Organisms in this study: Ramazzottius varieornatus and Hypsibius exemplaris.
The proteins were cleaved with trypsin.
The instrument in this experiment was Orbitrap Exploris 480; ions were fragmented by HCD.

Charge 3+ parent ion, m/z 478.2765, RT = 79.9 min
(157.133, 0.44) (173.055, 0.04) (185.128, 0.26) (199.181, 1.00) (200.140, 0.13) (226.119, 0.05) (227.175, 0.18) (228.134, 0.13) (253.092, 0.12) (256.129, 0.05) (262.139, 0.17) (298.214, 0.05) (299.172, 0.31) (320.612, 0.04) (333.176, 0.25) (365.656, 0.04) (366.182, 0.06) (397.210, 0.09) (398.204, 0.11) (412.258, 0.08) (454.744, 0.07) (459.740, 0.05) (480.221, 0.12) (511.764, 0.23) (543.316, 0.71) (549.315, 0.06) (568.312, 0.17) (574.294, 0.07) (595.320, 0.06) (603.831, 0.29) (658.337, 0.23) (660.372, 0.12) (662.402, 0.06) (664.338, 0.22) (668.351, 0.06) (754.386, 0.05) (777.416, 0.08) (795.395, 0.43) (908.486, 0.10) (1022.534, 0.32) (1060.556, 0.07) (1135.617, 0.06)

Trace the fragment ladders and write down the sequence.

Precursor m/z = 478.2765, charge = 3+, neutral mass = 1431.808 Da.

y-ion ladder, read starting at the C-terminus, from H2O plus a proton (19.018):
y2 262.139: +243.121 = a gap consistent with D + K, or R + S
y3 333.176: +71.037 = A
y5 543.316: +210.140 = a gap consistent with L/I + P
y6 658.337: +115.021 = D
y7 795.395: +137.058 = H
y8 908.486: +113.091 = L/I
y9 1022.534: +114.048 = N
y10 1135.617: +113.083 = L/I
Between the last y ion and the whole peptide (MH+): 297.20 = a stretch of undetermined residues

The b series goes from the N-terminus, and its starting value is a proton (1.007):
b2 227.175: +226.168 = tentatively L/I + L/I
b3 298.214: +71.039 = A

Combined: {226.168}ALNLHD{210.140}A{243.121}. These steps give only the mass of each gap. L stands for leucine or isoleucine, which have the same mass.

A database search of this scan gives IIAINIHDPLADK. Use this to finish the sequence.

226.168: II, 226.168 by calculation
210.140: PL, 210.137 by calculation
243.121: DK, 243.122 by calculation
The peptide's calculated mass is 1431.809 Da.

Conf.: 99%
Marked peaks:
157.133  internal IA-CO
185.128  internal IA
199.181  a2
200.140  internal IN-CO
227.175  b2
228.134  internal IN
253.092  internal HD
262.139  y2
298.214  b3
299.172  internal AIN
333.176  y3
397.210  internal DPLA
398.204  y7^2
412.258  internal IAIN
454.744  y8^2
480.221  internal NIHD
511.764  y9^2
543.316  y5
568.312  y10^2
595.320  y11-NH3^2
603.831  y11^2
658.337  y6
660.372  y12^2
795.395  y7
908.486  y8
1022.534  y9
1135.617  y10